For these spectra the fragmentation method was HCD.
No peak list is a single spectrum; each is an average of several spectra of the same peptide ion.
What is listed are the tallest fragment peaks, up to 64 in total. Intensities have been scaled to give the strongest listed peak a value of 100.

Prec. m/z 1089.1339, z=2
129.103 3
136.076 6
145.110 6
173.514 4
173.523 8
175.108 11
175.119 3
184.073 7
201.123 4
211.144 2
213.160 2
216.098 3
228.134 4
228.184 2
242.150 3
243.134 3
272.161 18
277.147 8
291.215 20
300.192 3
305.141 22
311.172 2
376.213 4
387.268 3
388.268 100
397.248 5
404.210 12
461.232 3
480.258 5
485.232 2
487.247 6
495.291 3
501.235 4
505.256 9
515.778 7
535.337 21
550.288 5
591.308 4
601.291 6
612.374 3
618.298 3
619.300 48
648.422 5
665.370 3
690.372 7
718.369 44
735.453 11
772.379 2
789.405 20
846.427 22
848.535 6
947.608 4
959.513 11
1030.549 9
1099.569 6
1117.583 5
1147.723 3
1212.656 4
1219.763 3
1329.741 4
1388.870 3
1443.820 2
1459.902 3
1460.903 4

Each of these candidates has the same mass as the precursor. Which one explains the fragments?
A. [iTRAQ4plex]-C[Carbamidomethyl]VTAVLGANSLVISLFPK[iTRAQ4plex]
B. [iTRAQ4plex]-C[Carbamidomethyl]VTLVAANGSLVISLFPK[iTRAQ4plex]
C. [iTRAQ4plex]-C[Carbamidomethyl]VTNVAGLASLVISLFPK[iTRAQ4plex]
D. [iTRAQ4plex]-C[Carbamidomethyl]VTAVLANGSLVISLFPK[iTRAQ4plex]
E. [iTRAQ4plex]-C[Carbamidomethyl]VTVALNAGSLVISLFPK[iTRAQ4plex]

The answer is C, [iTRAQ4plex]-C[Carbamidomethyl]VTNVAGLASLVISLFPK[iTRAQ4plex].

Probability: 99%
Identified fragments: cleaved tag = 145.110, int VT = 201.123, int LV = 213.160, int TN = 216.098, int VAG = 228.134, int AGL = 242.150, int LAS = 272.161, a1+ = 277.147, y1+ = 291.215, int SLV = 300.192, b1+ = 305.141, a2+ = 376.213, y2+ = 388.268, b2+ = 404.210, b3-H2O+ = 487.247, b3+ = 505.256, y3+ = 535.337, a4+ = 591.308, b4-H2O+ = 601.291, b4+ = 619.300, y4+ = 648.422, a5+ = 690.372, b5+ = 718.369, y5+ = 735.453, b6-NH3+ = 772.379, b6+ = 789.405, b7+ = 846.427, y6+ = 848.535, y7+ = 947.608, b8+ = 959.513, b9+ = 1030.549, b10-H2O+ = 1099.569, b10+ = 1117.583, y9+ = 1147.723, b11-H2O+ = 1212.656, b12+ = 1329.741, y12+ = 1388.870, y13+ = 1459.902, y13+ iso1 = 1460.903